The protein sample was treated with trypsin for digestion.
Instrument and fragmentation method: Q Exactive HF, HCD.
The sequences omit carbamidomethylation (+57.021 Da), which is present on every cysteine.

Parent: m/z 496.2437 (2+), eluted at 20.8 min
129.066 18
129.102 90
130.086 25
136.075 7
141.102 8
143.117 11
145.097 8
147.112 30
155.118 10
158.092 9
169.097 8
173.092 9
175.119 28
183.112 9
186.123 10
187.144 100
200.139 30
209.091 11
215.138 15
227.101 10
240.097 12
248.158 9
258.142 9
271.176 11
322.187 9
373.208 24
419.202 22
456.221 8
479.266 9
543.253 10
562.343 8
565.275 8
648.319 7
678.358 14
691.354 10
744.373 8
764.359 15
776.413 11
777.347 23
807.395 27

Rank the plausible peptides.
TLSFSHDGK (very high, 99%)

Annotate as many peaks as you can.
187.144 = a2; 129.102 = y1-H2O; 147.112 = y1; 130.086 = y1-NH3; 777.347 = y7; 215.138 = b2; 186.123 = y2-H2O; 543.253 = y5; 456.221 = y4

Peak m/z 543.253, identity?
At m/z 543.253 the ion is y5, which denotes the last 5 residues (SHDGK), charge 1+.